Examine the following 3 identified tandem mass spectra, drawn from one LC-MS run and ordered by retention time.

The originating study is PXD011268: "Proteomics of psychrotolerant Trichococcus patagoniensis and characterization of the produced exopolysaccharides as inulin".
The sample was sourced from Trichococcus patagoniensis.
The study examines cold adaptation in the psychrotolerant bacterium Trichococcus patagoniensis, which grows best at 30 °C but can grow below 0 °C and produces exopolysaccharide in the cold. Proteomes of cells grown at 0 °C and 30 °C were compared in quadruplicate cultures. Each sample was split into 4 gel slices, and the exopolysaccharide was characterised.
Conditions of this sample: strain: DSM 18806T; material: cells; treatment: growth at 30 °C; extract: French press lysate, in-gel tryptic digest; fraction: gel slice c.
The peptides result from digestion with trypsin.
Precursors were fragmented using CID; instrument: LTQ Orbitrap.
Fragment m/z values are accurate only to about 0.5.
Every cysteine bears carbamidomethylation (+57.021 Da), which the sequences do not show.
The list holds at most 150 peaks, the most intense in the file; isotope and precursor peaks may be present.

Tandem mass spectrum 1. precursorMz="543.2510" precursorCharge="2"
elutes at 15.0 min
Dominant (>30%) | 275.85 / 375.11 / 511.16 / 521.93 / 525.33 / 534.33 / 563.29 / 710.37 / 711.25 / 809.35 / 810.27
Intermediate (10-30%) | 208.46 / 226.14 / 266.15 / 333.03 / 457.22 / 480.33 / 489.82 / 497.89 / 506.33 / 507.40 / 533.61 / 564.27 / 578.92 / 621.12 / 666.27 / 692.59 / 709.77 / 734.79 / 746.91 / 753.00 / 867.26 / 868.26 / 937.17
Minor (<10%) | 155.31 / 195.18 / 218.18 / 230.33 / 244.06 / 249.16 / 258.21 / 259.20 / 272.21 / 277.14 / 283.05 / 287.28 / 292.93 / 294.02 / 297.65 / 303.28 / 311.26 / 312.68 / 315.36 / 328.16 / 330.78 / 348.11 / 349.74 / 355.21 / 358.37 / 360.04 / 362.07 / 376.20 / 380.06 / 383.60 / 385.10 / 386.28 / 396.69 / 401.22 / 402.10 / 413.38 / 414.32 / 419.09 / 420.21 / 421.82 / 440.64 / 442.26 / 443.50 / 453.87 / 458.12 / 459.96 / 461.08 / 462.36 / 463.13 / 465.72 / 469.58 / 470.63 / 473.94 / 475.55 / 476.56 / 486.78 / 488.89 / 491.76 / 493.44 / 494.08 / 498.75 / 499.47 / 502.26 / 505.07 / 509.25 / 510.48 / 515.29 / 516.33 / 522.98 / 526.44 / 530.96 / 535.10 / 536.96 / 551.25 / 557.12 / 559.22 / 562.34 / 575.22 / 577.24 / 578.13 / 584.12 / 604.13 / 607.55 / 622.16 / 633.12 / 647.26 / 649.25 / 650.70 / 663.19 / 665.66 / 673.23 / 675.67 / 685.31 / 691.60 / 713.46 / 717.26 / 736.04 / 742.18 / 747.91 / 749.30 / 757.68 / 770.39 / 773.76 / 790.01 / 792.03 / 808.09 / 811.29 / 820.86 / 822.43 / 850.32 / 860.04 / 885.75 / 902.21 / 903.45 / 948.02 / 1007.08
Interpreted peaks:
- 218.18: y2+
- 275.85: b2+
- 333.03: y3+
- 375.11: b3+
- 376.20: b3+ isotope
- 420.21: y4+
- 505.07: b4-NH3+
- 521.93: b4+
- 522.98: b4+ isotope
- 534.33: precursor-H2O++
- 666.27: b6+
- 711.25: y7+
- 810.27: y8+
- 811.29: y8+ isotope
- 868.26: b8+
Interpretation: M(+15.99)QVFGSSN(+0.98)KA - high
Share of listed intensity explained: 32% | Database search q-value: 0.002 | Neutral mass: 1084.487 Da

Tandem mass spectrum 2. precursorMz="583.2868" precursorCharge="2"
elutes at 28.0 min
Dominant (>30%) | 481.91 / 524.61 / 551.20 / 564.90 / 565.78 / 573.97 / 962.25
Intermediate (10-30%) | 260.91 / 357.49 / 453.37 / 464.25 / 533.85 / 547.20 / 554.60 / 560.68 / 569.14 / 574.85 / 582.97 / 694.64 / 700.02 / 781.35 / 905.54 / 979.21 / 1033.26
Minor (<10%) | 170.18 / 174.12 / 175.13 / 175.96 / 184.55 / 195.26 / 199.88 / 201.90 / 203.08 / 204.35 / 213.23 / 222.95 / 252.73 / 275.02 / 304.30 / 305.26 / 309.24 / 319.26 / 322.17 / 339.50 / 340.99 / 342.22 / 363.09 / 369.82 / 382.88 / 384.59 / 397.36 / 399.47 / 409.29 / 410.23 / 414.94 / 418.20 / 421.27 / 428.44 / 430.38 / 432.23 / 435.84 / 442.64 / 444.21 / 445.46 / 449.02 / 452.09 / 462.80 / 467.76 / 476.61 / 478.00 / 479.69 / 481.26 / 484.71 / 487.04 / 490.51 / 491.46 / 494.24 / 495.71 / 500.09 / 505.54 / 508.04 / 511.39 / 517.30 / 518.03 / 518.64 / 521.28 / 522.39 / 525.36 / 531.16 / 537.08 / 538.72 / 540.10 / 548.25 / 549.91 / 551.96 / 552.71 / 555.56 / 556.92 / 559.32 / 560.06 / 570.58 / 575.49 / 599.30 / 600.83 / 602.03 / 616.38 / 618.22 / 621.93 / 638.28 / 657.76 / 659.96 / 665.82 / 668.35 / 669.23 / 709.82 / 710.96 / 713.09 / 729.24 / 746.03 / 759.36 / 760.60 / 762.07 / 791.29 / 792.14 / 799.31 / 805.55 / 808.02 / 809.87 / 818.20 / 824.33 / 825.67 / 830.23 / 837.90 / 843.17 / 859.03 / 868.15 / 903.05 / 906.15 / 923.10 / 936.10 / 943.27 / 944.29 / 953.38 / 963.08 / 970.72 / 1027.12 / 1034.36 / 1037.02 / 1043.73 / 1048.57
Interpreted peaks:
- 175.13: a2+
- 305.26: y3+
- 418.20: y4+
- 453.37: y8++ or b5-H2O+
- 481.91: y9++
- 547.20: y5+
- 573.97: precursor-H2O++
- 618.22: b6+
- 729.24: b7-H2O+
- 905.54: y8+
- 962.25: y9+
- 963.08: y9+ isotope
- 1033.26: y10+
- 1034.36: y10+ isotope
Interpretation: MAGPNFELTGK selected as M+1 - fairly high
Share of listed intensity explained: 27% | Neutral mass: 1164.559 Da (M+1 peak)

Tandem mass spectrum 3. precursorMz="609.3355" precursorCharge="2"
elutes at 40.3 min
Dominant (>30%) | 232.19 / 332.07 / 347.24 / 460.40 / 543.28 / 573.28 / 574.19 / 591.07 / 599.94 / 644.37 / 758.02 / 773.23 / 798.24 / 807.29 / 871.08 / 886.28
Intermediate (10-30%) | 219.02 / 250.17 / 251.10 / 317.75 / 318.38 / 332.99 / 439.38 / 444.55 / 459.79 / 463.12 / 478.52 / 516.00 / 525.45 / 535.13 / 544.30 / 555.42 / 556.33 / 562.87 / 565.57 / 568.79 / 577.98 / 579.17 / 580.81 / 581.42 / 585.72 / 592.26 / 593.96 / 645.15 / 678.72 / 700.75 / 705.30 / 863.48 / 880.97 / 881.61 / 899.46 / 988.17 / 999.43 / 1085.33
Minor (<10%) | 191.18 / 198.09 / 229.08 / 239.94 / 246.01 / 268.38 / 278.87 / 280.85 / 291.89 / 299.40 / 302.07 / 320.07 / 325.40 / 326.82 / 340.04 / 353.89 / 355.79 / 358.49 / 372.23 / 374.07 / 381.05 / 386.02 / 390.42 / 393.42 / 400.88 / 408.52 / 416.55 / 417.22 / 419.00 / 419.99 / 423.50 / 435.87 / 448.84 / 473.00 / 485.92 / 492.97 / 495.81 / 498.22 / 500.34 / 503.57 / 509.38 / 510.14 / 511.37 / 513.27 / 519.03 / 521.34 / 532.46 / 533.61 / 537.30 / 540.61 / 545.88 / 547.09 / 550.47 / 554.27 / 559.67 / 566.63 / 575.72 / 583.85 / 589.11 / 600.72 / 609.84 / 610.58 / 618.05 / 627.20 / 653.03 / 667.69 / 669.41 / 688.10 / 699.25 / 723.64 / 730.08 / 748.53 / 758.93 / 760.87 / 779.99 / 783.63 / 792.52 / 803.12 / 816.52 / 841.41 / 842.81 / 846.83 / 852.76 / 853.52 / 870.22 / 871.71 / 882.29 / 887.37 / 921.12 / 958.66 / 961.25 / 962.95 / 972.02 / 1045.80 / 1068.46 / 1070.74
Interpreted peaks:
- 219.02: b2+
- 232.19: y2+
- 332.07: b3+
- 347.24: y3+
- 417.22: a4+
- 460.40: y4+
- 556.33: b5-H2O+ or y5-NH3+
- 573.28: y5+
- 574.19: b5+
- 599.94: precursor-H2O++
- 644.37: y6+
- 773.23: y7+
- 886.28: y8+
- 887.37: y8+ isotope
- 999.43: y9+
Interpretation: M(+15.99)AILEAILN(+0.98)GR - high
Share of listed intensity explained: 31% | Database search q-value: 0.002 | Neutral mass: 1216.656 Da